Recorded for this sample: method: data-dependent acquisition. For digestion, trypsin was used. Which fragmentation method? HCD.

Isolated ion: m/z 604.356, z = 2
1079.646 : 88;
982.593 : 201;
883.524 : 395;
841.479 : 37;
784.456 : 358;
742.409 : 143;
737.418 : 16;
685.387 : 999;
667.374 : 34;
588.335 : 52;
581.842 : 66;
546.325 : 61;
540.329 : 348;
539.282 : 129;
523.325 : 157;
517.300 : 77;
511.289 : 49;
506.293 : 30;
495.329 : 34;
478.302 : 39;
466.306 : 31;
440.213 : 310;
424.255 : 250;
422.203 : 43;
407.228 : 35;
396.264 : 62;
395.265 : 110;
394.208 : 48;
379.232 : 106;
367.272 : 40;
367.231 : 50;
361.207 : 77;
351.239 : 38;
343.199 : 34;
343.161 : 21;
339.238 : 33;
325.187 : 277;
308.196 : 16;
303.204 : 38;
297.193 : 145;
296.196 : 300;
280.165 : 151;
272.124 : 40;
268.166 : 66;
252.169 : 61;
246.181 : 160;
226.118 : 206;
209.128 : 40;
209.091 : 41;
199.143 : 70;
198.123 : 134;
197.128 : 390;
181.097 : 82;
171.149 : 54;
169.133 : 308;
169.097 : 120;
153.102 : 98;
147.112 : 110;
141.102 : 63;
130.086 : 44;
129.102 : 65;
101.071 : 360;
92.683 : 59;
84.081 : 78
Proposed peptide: [Carbamidomethyl]-APVVVPAGVDVK [70%]
Neutral mass: 1206.697 Da
Peak identities: 685.387 [y7]; 883.524 [y9]; 197.128 [int. PV]; 101.071 [a1]; 784.456 [y8]; 540.329 [y11++]; 440.213 [int. PAGVD]; 169.133 [int. PV-CO]; 296.196 [int. PVV]; 325.187 [b3]; 424.255 [b4]; 226.118 [b2]; 982.593 [y10]; 246.181 [y2]; 523.325 [b5]; 297.193 [a3]; 198.123 [a2]; 539.282 [int. PAGVDV]; 169.097 [int. PA]; 395.265 [int. PVVV]; 147.112 [y1]; 1079.646 [y11]; 84.081 [imm K-NH3]; 361.207 [y3]; 517.300 [y5]; 199.143 [int. VV]; 268.166 [int. VPA]; 129.102 [y1-H2O]; 141.102 [int. PA-CO]; 171.149 [int. VV-CO]; 588.335 [y6]; 367.231 [int. VVPA]; 130.086 [y1-NH3]; 272.124 [int. GVD]; 343.199 [y7++]; 667.374 [y7-H2O]; 495.329 [a5]; 343.161 [int. AGVD]